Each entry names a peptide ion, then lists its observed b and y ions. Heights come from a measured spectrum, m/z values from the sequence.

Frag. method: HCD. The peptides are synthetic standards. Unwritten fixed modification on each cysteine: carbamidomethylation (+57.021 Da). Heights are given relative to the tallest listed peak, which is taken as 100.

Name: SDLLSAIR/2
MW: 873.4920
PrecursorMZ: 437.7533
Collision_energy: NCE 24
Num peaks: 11
175.12 4 y1
203.07 22 b2
288.20 3 y2
316.15 43 b3
336.72 5 y6++
359.24 11 y3
429.23 4 b4
446.27 100 y4
559.36 72 y5
672.44 33 y6
787.47 3 y7

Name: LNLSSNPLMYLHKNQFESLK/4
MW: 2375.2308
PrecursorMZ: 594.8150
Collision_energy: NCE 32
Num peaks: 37
147.11 16 y1
228.13 80 b2
260.20 5 y2
341.22 8 b3
347.23 17 y3
415.23 3 y10+++
428.25 4 b4
469.59 2 y11+++
476.27 6 y4
497.27 6 y8++
513.27 3 y12+++
515.28 2 b5
565.80 36 y9++
583.31 41 y14+++
621.33 6 y15+++
622.34 21 y10++
623.34 10 y5
629.33 27 b6
650.34 2 y16+++
679.35 4 y17+++
692.36 2 b12++
703.88 40 y11++
726.38 6 b7
744.05 2 b19+++
751.40 7 y6
769.40 93 y12++
825.94 27 y13++
865.44 25 y7
874.46 100 y14++
931.49 13 y15++
975.00 20 y16++
993.54 15 y8
1018.52 35 y17++
1130.60 17 y9
1243.68 7 y10
1406.74 6 y11
1537.78 2 y12

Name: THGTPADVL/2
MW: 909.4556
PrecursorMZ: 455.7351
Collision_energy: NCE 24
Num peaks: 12
132.10 28 y1
231.17 9 y2
239.11 2 b2
247.62 1 b5++
283.14 1 b6++
340.65 17 b7++
390.19 12 b8++
397.18 8 b4
514.29 1 y5
565.27 5 b6
680.30 100 b7
779.37 51 b8

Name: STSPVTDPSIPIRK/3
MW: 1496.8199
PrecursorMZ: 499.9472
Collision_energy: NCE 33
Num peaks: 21
147.11 5 y1
189.09 19 b2
257.18 30 y4++
303.21 2 y2
313.72 1 y5++
405.76 35 y7++
416.30 3 y3
463.28 3 y8++
472.24 1 b5
513.35 100 y4
513.80 9 y9++
563.33 8 y10++
611.86 31 y11++
626.43 7 y5
655.38 13 y12++
688.31 1 b7
713.47 7 y6
810.52 65 y7
925.55 9 y8
1026.59 20 y9
1125.66 4 y10

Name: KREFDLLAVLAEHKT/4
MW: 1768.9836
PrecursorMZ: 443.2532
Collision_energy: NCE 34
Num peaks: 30
120.07 8 y1
193.11 6 y3++
248.16 39 y2
257.63 2 y4++
281.16 2 b4++
285.20 6 b2
293.15 15 y5++
338.67 43 b5++
349.70 27 y6++
385.22 71 y3
395.22 65 b6++
399.23 9 y7++
414.25 4 b3
434.75 11 y8++
451.76 47 b7++
487.28 64 b8++
491.29 5 y9++
514.26 27 y4
536.81 13 b9++
561.31 14 b4
585.30 100 y5
593.35 2 b10++
676.34 59 b5
698.38 57 y6
789.43 54 b6
797.45 11 y7
868.49 9 y8
902.51 18 b7
973.55 49 b8
1072.61 7 b9

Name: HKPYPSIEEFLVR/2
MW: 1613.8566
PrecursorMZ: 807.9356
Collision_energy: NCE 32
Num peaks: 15
175.12 5 y1
266.16 46 b2
526.28 2 b4
534.34 5 y4
545.30 5 y9++
626.83 1 y10++
663.38 4 y5
675.36 1 y11++
739.41 7 y12++
792.43 2 y6
905.51 2 y7
992.54 2 y8
1089.59 17 y9
1252.66 3 y10
1349.71 100 y11

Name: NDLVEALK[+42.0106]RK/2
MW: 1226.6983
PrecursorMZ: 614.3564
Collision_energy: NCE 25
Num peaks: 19
147.11 5 y1
230.08 34 b2
303.21 9 y2
343.16 80 b3
442.23 29 b4
443.28 12 y7++
473.32 12 y3
499.82 84 y8++
541.30 8 b9++
557.33 19 y9++
571.27 11 b5
586.40 14 y4
642.31 7 b6
657.44 37 y5
755.39 2 b7
786.48 100 y6
885.55 57 y7
998.64 10 y8
1081.60 10 b9